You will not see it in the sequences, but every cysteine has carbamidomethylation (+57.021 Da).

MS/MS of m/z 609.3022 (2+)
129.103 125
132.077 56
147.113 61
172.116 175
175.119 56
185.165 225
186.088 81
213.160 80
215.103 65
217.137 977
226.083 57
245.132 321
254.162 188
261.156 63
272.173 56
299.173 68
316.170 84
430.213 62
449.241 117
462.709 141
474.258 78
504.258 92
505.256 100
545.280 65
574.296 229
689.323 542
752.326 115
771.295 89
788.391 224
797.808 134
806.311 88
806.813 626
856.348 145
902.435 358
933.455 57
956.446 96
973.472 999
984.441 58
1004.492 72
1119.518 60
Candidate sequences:
1) MIANVDTNSPR | secure, 99%
Mods: none; Calculated mass: 1216.5870 Da; Precursor mass error: +2.3 ppm; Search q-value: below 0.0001
Annotation:
- 175.119: y1
- 186.088: int AN
- 215.103: int VD
- 217.137: a2
- 245.132: b2
- 254.162: y2-H2O
- 272.173: y2
- 299.173: int IAN
- 316.170: b3
- 430.213: b4
- 574.296: y5
- 689.323: y6
- 788.391: y7
- 902.435: y8
- 956.446: y9-NH3
- 973.472: y9

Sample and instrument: Sampled organism(s): Cricetulus griseus. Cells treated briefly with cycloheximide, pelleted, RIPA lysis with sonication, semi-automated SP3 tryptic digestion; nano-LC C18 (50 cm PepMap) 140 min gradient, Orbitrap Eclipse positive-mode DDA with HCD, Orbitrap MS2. Experimental condition: strain: CHO-K1GS (non-antibody producing); material: cell pellet; medium: CD FortiCHO with 4 mM L-glutamine; treatment: cycloheximide before harvest; dose: 100 µg/ml for 5 min; time: 96 h (exponential phase). Proteolytic enzyme: trypsin. Fragmentation: HCD; instrument: Orbitrap Eclipse.